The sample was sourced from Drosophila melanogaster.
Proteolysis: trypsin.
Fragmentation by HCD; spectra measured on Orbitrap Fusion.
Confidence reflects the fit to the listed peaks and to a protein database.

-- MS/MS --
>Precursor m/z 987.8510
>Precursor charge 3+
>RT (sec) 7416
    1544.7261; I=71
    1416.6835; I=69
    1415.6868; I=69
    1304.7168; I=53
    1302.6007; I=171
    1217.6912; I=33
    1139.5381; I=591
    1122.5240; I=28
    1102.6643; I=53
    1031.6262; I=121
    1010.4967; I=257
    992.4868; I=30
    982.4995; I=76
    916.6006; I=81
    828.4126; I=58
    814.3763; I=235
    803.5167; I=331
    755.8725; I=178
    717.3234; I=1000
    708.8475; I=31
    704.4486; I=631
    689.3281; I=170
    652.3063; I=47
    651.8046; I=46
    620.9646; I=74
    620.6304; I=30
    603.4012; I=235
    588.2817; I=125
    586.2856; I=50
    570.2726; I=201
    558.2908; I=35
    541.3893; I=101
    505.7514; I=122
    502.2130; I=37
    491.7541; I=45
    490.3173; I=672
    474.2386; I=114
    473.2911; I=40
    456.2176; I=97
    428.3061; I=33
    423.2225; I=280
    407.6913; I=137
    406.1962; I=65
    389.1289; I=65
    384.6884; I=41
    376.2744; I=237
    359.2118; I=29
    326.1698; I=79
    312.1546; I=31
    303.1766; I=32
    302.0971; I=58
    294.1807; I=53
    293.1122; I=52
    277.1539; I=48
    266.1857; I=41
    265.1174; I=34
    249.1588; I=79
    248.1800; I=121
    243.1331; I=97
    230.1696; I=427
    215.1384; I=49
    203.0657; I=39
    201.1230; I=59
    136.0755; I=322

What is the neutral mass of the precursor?
That works out to 2960.531 Da: (m/z − 1.00728) × 3.

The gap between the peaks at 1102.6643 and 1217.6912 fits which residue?
The residue mass of aspartate (D) is 115.0269, which matches the gap of 115.0269.

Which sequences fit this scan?
[TMT6plex]-EDNEPPVEYLELSDADLVTINK[TMT6plex], near certain

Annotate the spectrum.
m/z 136.0755: imm Y
m/z 201.1230: internal LS
m/z 203.0657: internal SD
m/z 215.1384: internal TI
m/z 230.1696: whole tag
m/z 243.1331: internal LE
m/z 249.1588: internal YL-CO
m/z 265.1174: internal EY-CO
m/z 277.1539: internal YL
m/z 293.1122: internal EY
m/z 294.1807: internal PPV
m/z 302.0971: internal DAD
m/z 326.1698: internal PVE
m/z 359.2118: b1
m/z 376.2744: y1
m/z 389.1289: internal SDAD
m/z 406.1962: internal EYL
m/z 423.2225: internal EPPV
m/z 473.2911: y2-NH3
m/z 474.2386: b2
m/z 490.3173: y2
m/z 570.2726: b3-H2O
m/z 586.2856: internal PPVEY
m/z 588.2817: b3
m/z 603.4012: y3
m/z 689.3281: a4
m/z 704.4486: y4
m/z 717.3234: b4
m/z 803.5167: y5
m/z 814.3763: b5
m/z 916.6006: y6
m/z 982.4995: a7
m/z 992.4868: b7-H2O
m/z 1010.4967: b7
m/z 1031.6262: y7
m/z 1102.6643: y8
m/z 1139.5381: b8
m/z 1217.6912: y9
m/z 1302.6007: b9
m/z 1304.7168: y10
m/z 1415.6868: b10
m/z 1416.6835: b10 isotope
m/z 1544.7261: b11

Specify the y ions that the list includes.
y1, y2, y3, y4, y5, y6, y7, y8, y9 and y10.

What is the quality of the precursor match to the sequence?
Compared with the calculated m/z (987.8497), the error amounts to +1.3 ppm.

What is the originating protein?
Rab3 GTPase-activating protein non-catalytic subunit (Rab3-GAP, Q9VKB9), residues 595 to 616.